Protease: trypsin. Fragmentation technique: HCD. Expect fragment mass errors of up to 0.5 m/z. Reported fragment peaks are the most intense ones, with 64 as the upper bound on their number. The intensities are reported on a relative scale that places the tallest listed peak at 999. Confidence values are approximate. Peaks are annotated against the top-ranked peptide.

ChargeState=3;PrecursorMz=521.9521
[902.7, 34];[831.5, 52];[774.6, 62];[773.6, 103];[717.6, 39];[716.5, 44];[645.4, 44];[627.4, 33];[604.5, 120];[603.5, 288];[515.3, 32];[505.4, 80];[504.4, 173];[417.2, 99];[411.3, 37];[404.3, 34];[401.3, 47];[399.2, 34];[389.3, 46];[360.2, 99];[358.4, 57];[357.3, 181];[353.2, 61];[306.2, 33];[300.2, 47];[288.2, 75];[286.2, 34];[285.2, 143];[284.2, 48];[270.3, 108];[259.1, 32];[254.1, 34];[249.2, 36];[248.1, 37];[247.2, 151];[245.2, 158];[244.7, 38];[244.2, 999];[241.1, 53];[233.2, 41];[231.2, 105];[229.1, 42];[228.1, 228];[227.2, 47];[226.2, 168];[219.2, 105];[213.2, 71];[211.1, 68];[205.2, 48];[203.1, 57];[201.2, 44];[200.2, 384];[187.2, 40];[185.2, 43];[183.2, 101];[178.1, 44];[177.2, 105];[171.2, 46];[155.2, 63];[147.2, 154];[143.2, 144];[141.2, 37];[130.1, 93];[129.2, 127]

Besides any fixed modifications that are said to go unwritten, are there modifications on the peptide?
The answer is no.

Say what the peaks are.
* 147.2 = y1
* 244.2 = y2
* 357.3 = y3
* 504.4 = y4
* 603.5 = y5
* 716.5 = y6
* 773.6 = y7
* 902.7 = y8
* 228.1 = b2
* 285.2 = b3
* 143.2 = b3++
* 129.2 = y1-H2O
* 226.2 = y2-H2O
* 211.1 = b2-NH3
* 515.3 = b5-H2O
* 645.4 = b6-NH3
* 200.2 = a2
* 358.4 = y3 13C
* 774.6 = y7 13C

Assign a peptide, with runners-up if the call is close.
1. NLGFTEEGIVFLPK (0.99)

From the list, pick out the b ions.
b2 and b3.